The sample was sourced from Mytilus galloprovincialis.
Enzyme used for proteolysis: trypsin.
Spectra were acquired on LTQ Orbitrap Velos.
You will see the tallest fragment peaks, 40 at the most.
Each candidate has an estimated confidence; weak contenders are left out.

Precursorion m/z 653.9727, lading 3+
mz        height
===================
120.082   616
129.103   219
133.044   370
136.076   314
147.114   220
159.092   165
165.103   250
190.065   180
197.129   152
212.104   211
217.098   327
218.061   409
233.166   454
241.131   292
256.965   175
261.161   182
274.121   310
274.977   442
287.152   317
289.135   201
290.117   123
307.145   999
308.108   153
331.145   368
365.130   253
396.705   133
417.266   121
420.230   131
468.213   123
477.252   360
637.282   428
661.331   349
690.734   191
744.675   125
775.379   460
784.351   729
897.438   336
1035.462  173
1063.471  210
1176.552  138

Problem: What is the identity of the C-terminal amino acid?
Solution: The residue is lysine (K).

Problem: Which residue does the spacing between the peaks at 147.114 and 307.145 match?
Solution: The peaks are 160.031 apart, matching cysteine (C) with carbamidomethylation with residue mass 160.031.

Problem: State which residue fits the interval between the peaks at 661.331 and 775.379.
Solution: The observed gap, 114.048, agrees with the residue mass of asparagine (N), 114.043.

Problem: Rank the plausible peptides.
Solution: LFREDNC(cam)QLFC(cam)GLC(cam)K
Estimated confidence: 99%

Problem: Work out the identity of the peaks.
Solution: y2+ at 307.145; y6+ at 784.351; Imm-F at 120.082; b6+ at 775.379; a2+ at 233.166; y5+ at 637.282; internal-C(cam)G at 218.061; Imm-C(cam) at 133.044; internal-C(cam)GL at 331.145; y4+ at 477.252; b5+ at 661.331; y7+ at 897.438; internal-FC(cam)G at 365.130; y1+ at 147.114; y1-H2O+ at 129.103; b8+ at 1063.471; y2-H2O+ at 289.135; b2+ at 261.161; internal-C(cam)G-CO at 190.065; internal-FC(cam) at 308.108; b9+ at 1176.552; y3+ at 420.230; b7++ at 468.213; y2-NH3+ at 290.117; b3+ at 417.266